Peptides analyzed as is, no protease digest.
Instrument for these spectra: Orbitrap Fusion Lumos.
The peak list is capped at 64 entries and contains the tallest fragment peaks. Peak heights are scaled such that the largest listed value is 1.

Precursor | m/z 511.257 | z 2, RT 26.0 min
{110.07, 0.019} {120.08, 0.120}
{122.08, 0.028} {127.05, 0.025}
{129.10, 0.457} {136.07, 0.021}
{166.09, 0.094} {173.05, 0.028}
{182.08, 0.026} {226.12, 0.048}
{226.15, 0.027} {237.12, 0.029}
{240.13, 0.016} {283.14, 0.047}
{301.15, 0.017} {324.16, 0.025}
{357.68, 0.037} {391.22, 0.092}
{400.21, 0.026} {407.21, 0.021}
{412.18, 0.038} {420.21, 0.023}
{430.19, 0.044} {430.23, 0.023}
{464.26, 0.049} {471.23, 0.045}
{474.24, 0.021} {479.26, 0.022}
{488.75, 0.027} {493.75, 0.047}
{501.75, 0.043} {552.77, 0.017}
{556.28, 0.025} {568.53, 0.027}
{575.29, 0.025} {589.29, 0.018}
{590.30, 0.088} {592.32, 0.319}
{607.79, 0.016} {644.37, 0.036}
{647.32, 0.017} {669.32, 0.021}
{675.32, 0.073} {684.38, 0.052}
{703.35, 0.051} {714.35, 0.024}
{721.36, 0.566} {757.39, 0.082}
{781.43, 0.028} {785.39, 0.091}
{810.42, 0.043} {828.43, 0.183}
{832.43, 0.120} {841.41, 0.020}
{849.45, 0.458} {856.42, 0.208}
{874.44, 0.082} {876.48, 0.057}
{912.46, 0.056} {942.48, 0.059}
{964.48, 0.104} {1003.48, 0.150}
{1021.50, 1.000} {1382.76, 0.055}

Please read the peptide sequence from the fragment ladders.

For the precursor at m/z 511.257 in charge state 2+, the neutral mass is 1020.499 Da.

The y ladder begins at 19.018 (water plus a proton) and is read from the C-terminus:
y1 166.09: +147.07 = F
y2 237.12: +71.03 = A
y4 464.26: +227.14 = possibly A + R, or L/I + N, or Q + V (order not shown)
y5 592.32: +128.06 = Q
y6 721.36: +129.04 = E
y7 849.45: +128.09 = K
y8 964.48: +115.03 = D
Delta mass, final y ion to intact peptide (MH+): 57.03 = G

b series read N-terminus first; origin at a proton (1.007):
b2 173.05: +172.04 = possibly D + G (order not shown)
b3 301.15: +128.10 = K
b4 430.19: +129.04 = E
b6 714.35: +284.16 = possibly Q + R (order not shown)
b7 785.39: +71.04 = A
b8 856.42: +71.03 = A
MH+ - H2O - last b ion: 147.08 = F

The complement of y 464.26 lies 156.10 from b 714.35: R

The peptide in the match is GDKEQRAAF, at 1020.499 Da by calculation.

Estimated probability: 99%
Annotation: 120.08 F immonium | 166.09 y1 | 173.05 b2 | 237.12 y2 | 283.14 b3-H2O | 301.15 b3 | 357.68 b6 2+ | 412.18 b4-H2O | 420.21 b8-NH3 2+ | 430.19 b4 | 464.26 y4 | 575.29 y5-NH3 | 592.32 y5 | 703.35 y6-H2O | 714.35 b6 | 721.36 y6 | 757.39 a7 | 785.39 b7 | 828.43 a8 | 832.43 y7-NH3 | 849.45 y7 | 856.42 b8 | 964.48 y8 | 1021.50 parent